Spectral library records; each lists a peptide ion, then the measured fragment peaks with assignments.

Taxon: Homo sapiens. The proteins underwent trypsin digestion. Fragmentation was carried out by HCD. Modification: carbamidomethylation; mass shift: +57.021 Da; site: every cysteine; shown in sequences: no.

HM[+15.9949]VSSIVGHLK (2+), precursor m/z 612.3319
101.071 0.062 / 102.055 0.078 / 110.071 1.000 <imm. H> /
112.087 0.023 / 120.080 0.071 / 129.092 0.019 /
129.102 0.576 <y1-H2O> / 129.112 0.020 / 130.086 0.129 <y1-NH3> /
133.043 0.028 / 136.075 0.145 / 138.066 0.062 /
147.112 0.222 <y1> / 155.081 0.019 / 167.055 0.020 /
167.093 0.028 / 175.118 0.158 / 176.019 0.085 /
185.164 0.026 / 187.144 0.090 / 193.108 0.126 /
195.088 0.028 / 197.129 0.019 / 199.179 0.082 /
201.123 0.026 / 204.076 0.104 / 204.134 0.081 /
215.138 0.037 / 219.116 0.021 / 221.103 0.175 <b2-CH4SO> /
227.175 0.063 / 239.095 0.095 / 251.148 0.033 /
258.020 0.018 / 258.098 0.018 / 258.144 0.019 /
260.196 0.097 <y2> / 266.161 0.019 / 272.171 0.020 /
275.124 0.029 / 285.101 0.215 <b2> / 287.008 0.022 /
288.950 0.022 / 294.155 0.022 <VGH internal> / 299.060 0.076 /
301.058 0.028 / 301.185 0.030 / 303.202 0.018 /
304.161 0.021 / 308.171 0.020 <GHL internal> / 320.171 0.064 <b3-CH4SO> /
341.180 0.020 / 352.195 0.034 / 355.068 0.162 /
357.068 0.282 / 360.191 0.023 / 375.075 0.020 /
397.254 0.031 <y3> / 400.265 0.334 / 407.237 0.019 <IVGH internal> /
417.032 0.029 / 419.187 0.018 / 436.738 0.024 /
450.737 0.070 / 454.276 0.092 <y4> / 461.265 0.079 /
462.263 0.027 / 468.740 0.116 / 482.735 0.176 <b9++> /
504.300 0.018 / 516.289 0.022 / 529.304 0.019 /
530.289 0.030 / 539.277 0.030 <b10++> / 553.345 0.026 <y5> /
571.318 0.026 / 571.829 0.026 / 572.290 0.019 /
580.332 0.345 <precursor-CH4SO++> / 594.250 0.063 / 603.319 0.023 <precursor-H2O++> /
643.310 0.018 / 671.321 0.025 <b6> / 676.334 0.022 /
677.336 0.026 / 700.328 0.020 / 732.455 0.031 /
733.460 0.090 / 753.458 0.036 <y7> / 774.375 0.035 /
827.404 0.092 <b8> / 828.420 0.021 / 840.493 0.124 <y8> /
848.433 0.023 / 849.432 0.030 / 935.389 0.018 /
939.559 0.259 <y9> / 952.414 0.025 / 1022.598 0.101 <y10-CH4SO> /
1086.580 0.030
Probability correct: 99%

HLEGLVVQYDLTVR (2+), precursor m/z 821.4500
120.075 0.018 / 120.081 0.192 / 129.103 0.164 /
130.087 0.049 / 130.097 0.020 / 136.076 0.130 <imm. Y> /
142.098 0.065 / 143.118 0.026 <GL-CO internal> / 147.113 0.139 /
147.344 0.017 / 155.311 0.019 / 157.098 0.037 /
159.092 0.028 / 169.086 0.035 / 171.113 0.022 <GL internal> /
173.130 0.031 <TV-CO internal> / 175.119 0.137 <y1> / 178.134 0.033 /
183.150 0.023 / 185.092 0.040 / 187.071 0.034 <EG internal> /
187.144 0.027 <LT-CO internal> / 199.181 0.030 / 201.107 0.023 /
201.124 0.036 <TV internal> / 215.139 0.038 <LT internal> / 219.150 0.043 /
223.155 0.496 <a2> / 226.154 0.031 / 227.103 0.033 /
228.135 0.028 <VQ internal> / 230.273 0.027 / 242.150 0.029 /
244.166 0.136 / 251.150 0.760 <b2> / 258.145 0.028 /
276.165 0.061 / 300.159 0.032 / 334.181 0.034 /
362.182 0.273 <b3-H2O> / 380.191 0.108 <b3> / 437.219 0.035 <b4> /
485.259 0.036 / 488.320 0.193 <y4> / 504.280 0.042 /
522.304 0.120 <a5> / 550.298 0.280 <b5> / 614.749 0.034 /
621.375 0.106 <a6> / 649.367 0.253 <b6> / 650.357 0.031 /
664.849 0.036 / 701.309 0.055 / 748.436 0.046 <b7> /
751.415 0.046 / 766.417 0.162 <y6> / 812.441 0.160 <precursor-H2O++> /
813.430 0.118 / 830.411 0.042 / 849.882 0.040 /
876.485 0.041 <b8> / 894.467 0.207 <y7> / 958.485 0.060 /
993.535 0.478 <y8> / 1014.468 0.045 / 1030.504 0.051 /
1061.557 0.144 / 1092.602 0.344 <y9> / 1094.555 0.055 /
1154.598 0.065 <b10> / 1171.600 0.135 / 1247.608 0.111 /
1262.713 0.437 <y11> / 1391.745 1.000 <y12> / 1504.828 0.243 <y13> /
1505.851 0.239
Probability correct: 99%

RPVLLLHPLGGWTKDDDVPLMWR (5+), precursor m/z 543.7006
110.072 0.219 <imm. H> / 110.079 0.015 / 112.088 0.012 <imm. R-NH3> /
129.103 0.067 / 130.066 0.084 / 133.087 0.018 /
138.670 0.010 / 157.109 0.020 <y1-H2O> / 158.093 0.021 <y1-NH3> /
159.092 0.075 <imm. W> / 175.120 0.168 <y1> / 183.150 0.358 <PL-CO internal> /
187.108 0.026 / 211.145 0.144 <PL internal> / 231.062 0.026 <DD internal> /
290.133 0.032 <MW-CO internal> / 313.149 0.015 / 318.129 0.017 <MW internal> /
325.188 0.020 <PLGG internal> / 327.146 0.042 / 330.199 0.018 /
344.173 0.115 <y2-NH3> / 346.090 0.089 <DDD internal> / 351.693 0.560 <y5++> /
361.200 0.230 <y2> / 401.274 0.017 / 415.277 0.219 <b7++> /
425.214 0.021 / 463.803 0.029 <b8++> / 464.301 0.035 /
474.184 0.033 <KDDD internal> / 475.214 0.066 <y3-NH3> / 483.275 0.022 /
485.734 0.029 / 492.241 1.000 <y3> / 506.348 0.068 /
520.344 0.131 <b9++> / 548.854 0.024 <b10++> / 551.404 0.021 <a5> /
555.991 0.026 / 561.997 0.080 <b15+++> / 562.332 0.099 <b15+++ 13C> /
575.232 0.041 / 577.369 0.125 <b11++> / 578.786 0.034 /
579.398 0.066 <b5> / 580.414 0.021 / 595.347 0.027 /
600.340 0.308 <b16+++> / 605.324 0.667 <y4> / 627.011 0.022 /
632.678 0.090 / 638.681 0.549 <b17+++> / 639.016 0.741 <b17+++ 13C> /
647.893 0.029 / 656.410 0.145 / 657.399 0.037 /
662.373 0.175 / 664.489 0.091 <a6> / 666.037 0.031 /
670.404 0.088 <b12++> / 671.705 0.236 <b18+++> / 692.485 0.446 <b6> /
698.927 0.026 / 702.378 0.750 <y5> / 711.923 0.174 <b13-H2O++> /
712.426 0.211 <b13-H2O++ 13C> / 720.934 0.152 <b13++> / 729.438 0.126 /
784.967 0.027 / 801.550 0.097 <a7> / 829.540 0.581 <b7> /
833.991 0.029 / 842.487 0.094 <b15++> / 875.357 0.104 /
890.994 0.028 <b16-H2O++> / 900.013 0.086 <b16++> / 949.016 0.037 /
958.026 0.024 / 1085.497 0.098 / 1087.505 0.026 /
1275.440 0.029 / 2637.375 0.028
Probability correct: 99%

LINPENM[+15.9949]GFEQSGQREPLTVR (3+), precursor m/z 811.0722
101.071 0.147 <imm. Q> / 102.055 0.201 <imm. E> / 110.071 0.216 /
115.086 0.090 / 120.080 0.336 <imm. F> / 127.086 0.045 /
129.065 0.116 / 129.102 0.517 / 130.086 0.160 /
131.081 0.067 / 132.076 0.080 / 136.075 0.279 /
143.118 0.074 / 147.112 0.188 / 157.096 0.073 /
157.133 0.258 / 158.092 0.120 <y1-NH3> / 169.133 0.106 /
173.128 0.137 / 175.118 0.562 <y1> / 183.112 0.082 /
185.092 0.094 / 185.128 0.197 / 185.164 0.085 /
195.076 0.117 / 197.128 0.081 / 199.070 0.079 /
199.107 0.326 / 199.180 1.000 <a2> / 201.123 0.153 /
212.102 0.153 / 213.087 0.099 / 226.154 0.077 /
227.102 0.375 / 227.174 0.420 <b2> / 228.133 0.161 /
240.097 0.092 / 240.134 0.113 / 241.081 0.045 /
244.092 0.097 / 244.165 0.170 / 258.144 0.095 /
275.080 0.151 / 313.112 0.075 / 324.118 0.081 /
327.131 0.052 / 341.145 0.168 <NPE internal> / 341.216 0.150 <b3> /
342.164 0.099 / 356.144 0.092 / 404.122 0.141 /
456.207 0.111 / 461.202 0.101 / 475.244 0.076 /
569.262 0.122 / 571.813 0.080 <y10++> / 572.313 0.088 <y10++ 13C> /
585.372 0.306 <y5> / 635.846 0.155 <y11++> / 637.319 0.146 /
685.993 0.080 / 691.991 0.090 / 697.664 0.131 <y18+++> /
697.997 0.262 <y18+++ 13C> / 700.371 0.153 <y12++> / 714.410 0.078 <y6> /
767.361 0.114 / 770.373 0.087 / 773.897 0.114 <y13++> /
774.403 0.122 <y13++ 13C> / 779.378 0.093 / 802.410 0.486 <y14++> /
843.930 0.156 / 844.432 0.223 / 876.426 0.086 /
876.915 0.066 / 892.436 0.103 / 900.952 0.451 <y16-CH4SO++> /
932.946 0.168 <y16++> / 933.448 0.265 <y16++ 13C> / 956.462 0.100 /
965.469 0.160 <y17-CH4SO++> / 965.973 0.209 <y17-CH4SO++ 13C> / 970.957 0.069 /
997.471 0.104 <y17++> / 1002.954 0.044 / 1003.452 0.076 /
1005.485 0.096 / 1005.977 0.157 / 1013.999 0.740 <y18-CH4SO++> /
1045.998 0.179 <y18++> / 1046.497 0.386 <y18++ 13C> / 1062.514 0.141 /
1063.001 0.098 / 1071.022 0.266 <y19-CH4SO++> / 1076.493 0.084 /
1103.019 0.068 <y19++> / 1103.506 0.095 / 1133.534 0.084 /
1137.519 0.139
Probability correct: 99%